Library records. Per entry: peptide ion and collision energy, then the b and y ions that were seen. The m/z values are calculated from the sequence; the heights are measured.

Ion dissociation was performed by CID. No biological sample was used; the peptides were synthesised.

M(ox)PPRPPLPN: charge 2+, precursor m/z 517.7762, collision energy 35
230.114/67 <y2>
245.095/9 <b2>
342.148/2 <b3>
343.198/2 <y3>
395.732/33 <y7++>
403.223/6 <b7++>
440.250/2 <y4>
444.259/7 <y8++>
451.749/19 <b8++>
498.249/9 <b4>
537.303/11 <y5>
693.404/4 <y6>
790.457/45 <y7>
805.439/100 <b7>
887.510/4 <y8>
902.492/3 <b8>

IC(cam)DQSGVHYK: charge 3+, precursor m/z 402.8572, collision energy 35
224.121/1 <y3++>
274.122/9 <b2>
310.176/6 <y2>
345.682/3 <y6++>
389.149/4 <b3>
409.711/3 <y7++>
447.235/7 <y3>
449.198/3 <b8++>
467.225/48 <y8++>
517.208/3 <b4>
530.729/2 <b9++>
546.303/4 <y4>
547.240/100 <y9++>
603.325/6 <y5>
604.240/2 <b5>
661.261/1 <b6>
690.357/6 <y6>
818.416/1 <y7>

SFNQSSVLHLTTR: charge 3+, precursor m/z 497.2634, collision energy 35
235.108/7 <b2>
370.724/1 <y6++>
420.259/3 <y7++>
463.775/5 <y8++>
477.209/2 <b4>
490.298/1 <y4>
507.291/13 <y9++>
571.320/10 <y10++>
627.357/2 <y5>
628.341/100 <y11++>

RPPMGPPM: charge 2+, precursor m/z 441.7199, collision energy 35
150.058/1 <y1>
247.111/35 <y2>
254.161/16 <b2>
270.142/4 <b5++>
318.668/28 <b6++>
344.164/49 <y3>
351.214/2 <b3>
367.194/100 <b7++>
401.185/22 <y4>
482.254/23 <b4>
532.226/2 <y5>
539.276/37 <b5>
629.279/13 <y6>
636.329/37 <b6>
733.381/2 <b7>

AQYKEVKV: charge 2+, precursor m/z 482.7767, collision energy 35
200.103/18 <b2>
301.697/5 <y5++>
345.250/4 <y3>
363.166/6 <b3>
383.229/4 <y6++>
424.237/100 <b7++>
447.258/15 <y7++>
474.292/30 <y4>
491.261/2 <b4>
602.387/9 <y5>
620.304/6 <b5>
719.372/2 <b6>
765.451/36 <y6>
847.467/6 <b7>

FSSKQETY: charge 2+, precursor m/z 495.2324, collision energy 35
182.081/63 <y1>
235.108/35 <b2>
283.129/25 <y2>
378.182/3 <y6++>
404.695/47 <b7++>
412.171/3 <y3>
421.698/3 <y7++>
450.235/6 <b4>
540.230/4 <y4>
578.293/7 <b5>
668.325/9 <y5>
707.336/35 <b6>
755.357/84 <y6>
808.384/100 <b7>
842.389/18 <y7>

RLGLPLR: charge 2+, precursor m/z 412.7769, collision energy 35
175.119/86 <y1>
249.674/2 <y4++>
269.179/12 <b5++>
270.192/13 <b2>
278.184/3 <y5++>
288.203/5 <y2>
327.214/14 <b3>
334.726/4 <y6++>
385.256/38 <y3>
440.298/69 <b4>
498.340/6 <y4>
537.351/11 <b5>
555.361/54 <y5>
650.435/100 <b6>
668.445/42 <y6>

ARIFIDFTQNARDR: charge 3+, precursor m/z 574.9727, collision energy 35
228.146/1 <b2>
432.242/1 <b7++>
482.766/1 <b8++>
488.298/3 <b4>
504.254/100 <y8++>
517.284/1 <y4>
546.795/1 <b9++>
561.768/3 <y9++>
601.382/4 <b5>
618.310/4 <y10++>
691.844/6 <y11++>
716.409/54 <b6>
717.386/22 <b12++>
748.386/17 <y12++>
826.437/1 <y13++>
863.477/2 <b7>

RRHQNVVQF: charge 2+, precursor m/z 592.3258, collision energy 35
294.145/9 <y2>
313.210/15 <b2>
346.689/13 <b5++>
393.213/2 <y3>
396.223/13 <b6++>
445.757/35 <b7++>
450.268/4 <b3>
492.282/7 <y4>
509.786/100 <b8++>
514.275/4 <y8++>
578.327/7 <b4>
734.383/2 <y6>
791.438/2 <b6>
871.442/26 <y7>
890.507/4 <b7>
1027.543/4 <y8>

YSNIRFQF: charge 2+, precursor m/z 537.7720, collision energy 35
166.086/24 <y1>
251.103/10 <b2>
294.145/29 <y2>
299.161/2 <y4++>
365.146/6 <b3>
391.203/10 <b6++>
412.724/2 <y6++>
441.213/33 <y3>
455.233/100 <b7++>
456.240/96 <y7++>
478.230/12 <b4>
597.314/16 <y4>
634.331/8 <b5>
710.398/14 <y5>
781.399/12 <b6>
824.441/24 <y6>
909.458/29 <b7>
911.473/55 <y7>

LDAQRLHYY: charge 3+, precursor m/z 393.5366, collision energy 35
182.081/4 <y1>
229.118/9 <b2>
345.145/6 <y2>
376.198/4 <y5++>
417.733/7 <b7++>
440.227/3 <y6++>
475.746/53 <y7++>
499.264/6 <b8++>
533.259/100 <y8++>